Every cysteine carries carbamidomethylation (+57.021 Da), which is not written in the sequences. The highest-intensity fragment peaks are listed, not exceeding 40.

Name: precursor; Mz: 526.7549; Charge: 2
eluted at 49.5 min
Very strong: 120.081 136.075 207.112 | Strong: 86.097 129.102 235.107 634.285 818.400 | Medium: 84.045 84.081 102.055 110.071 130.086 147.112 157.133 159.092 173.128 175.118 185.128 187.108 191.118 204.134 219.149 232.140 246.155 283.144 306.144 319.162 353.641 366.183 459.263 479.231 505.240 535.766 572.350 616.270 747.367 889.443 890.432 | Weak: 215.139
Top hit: YAAIEWDGK (firm)
Modified residues: none | Elemental formula: C49H69N11O15 | Calculated monoisotopic mass: 1051.4975 Da | Bond coverage: 8 of 8 | Source protein: Structural maintenance of chromosomes flexible hinge domain-containing protein 1 (SMCHD1, A6NHR9) | Measured neutral mass: 1051.495 Da
Annotation:
y1 147.11
y2 204.13
y3 319.16
y4 505.24
y5 634.29
y6 747.37
y7 818.40
y8 889.44
b2 235.11
b3 306.14
y1-H2O 129.10
y1-NH3 130.09
y2-NH3 187.11
y5-H2O 616.27
a2 207.11
int AI-CO 157.13
int AI 185.13
immonium E-H2O 84.05
immonium K-NH3 84.08
immonium L/I 86.10
immonium E 102.06
immonium Y 136.08
immonium W 159.09

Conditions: The sample under study is from Homo sapiens. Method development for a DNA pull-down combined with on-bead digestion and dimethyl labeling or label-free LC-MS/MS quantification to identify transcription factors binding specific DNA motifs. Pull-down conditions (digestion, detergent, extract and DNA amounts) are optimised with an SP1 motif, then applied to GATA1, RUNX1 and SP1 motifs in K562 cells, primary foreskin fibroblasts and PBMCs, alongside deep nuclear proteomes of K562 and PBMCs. Experimental condition: strain: K562; treatment: none (nuclear proteome); extract: nuclear extract, FASP digest; method: label-free, SAX fractionation; fraction: SAX pH 4. Tandem mass spectra were obtained by HCD.